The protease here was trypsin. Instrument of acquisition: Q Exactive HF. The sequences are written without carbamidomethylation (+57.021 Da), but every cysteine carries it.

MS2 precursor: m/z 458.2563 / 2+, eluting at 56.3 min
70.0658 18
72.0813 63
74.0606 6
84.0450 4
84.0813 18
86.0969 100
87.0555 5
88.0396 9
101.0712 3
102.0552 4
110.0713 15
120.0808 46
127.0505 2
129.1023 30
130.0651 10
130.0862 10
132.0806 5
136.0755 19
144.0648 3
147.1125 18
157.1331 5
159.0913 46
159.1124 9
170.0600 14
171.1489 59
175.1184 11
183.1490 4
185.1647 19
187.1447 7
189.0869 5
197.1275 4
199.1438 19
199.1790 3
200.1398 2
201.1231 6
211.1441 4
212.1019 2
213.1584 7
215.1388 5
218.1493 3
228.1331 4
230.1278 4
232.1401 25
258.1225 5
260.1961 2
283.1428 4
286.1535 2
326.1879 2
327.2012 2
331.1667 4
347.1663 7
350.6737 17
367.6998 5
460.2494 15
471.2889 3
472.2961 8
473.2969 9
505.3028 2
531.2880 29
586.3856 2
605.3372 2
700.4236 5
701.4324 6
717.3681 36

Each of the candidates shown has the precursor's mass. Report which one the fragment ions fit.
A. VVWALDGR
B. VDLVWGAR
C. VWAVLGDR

VVWALDGR, labeled A. For the b and y ions, the match counts are 7 for A, 1 for B and 4 for C.

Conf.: near certain, 99%
Interpreted peaks: 86.0969 L/I immonium, 72.0813 V immonium, 171.1489 a2, 159.0913 W immonium, 717.3681 y6, 531.2880 y5, 232.1401 y2, 199.1438 b2, 350.6737 y6-17(2+), 460.2494 y4, 175.1184 y1, 88.0396 D immonium, 347.1663 y3, 258.1225 WA internal, 230.1278 WA-28 internal, 286.1535 VW internal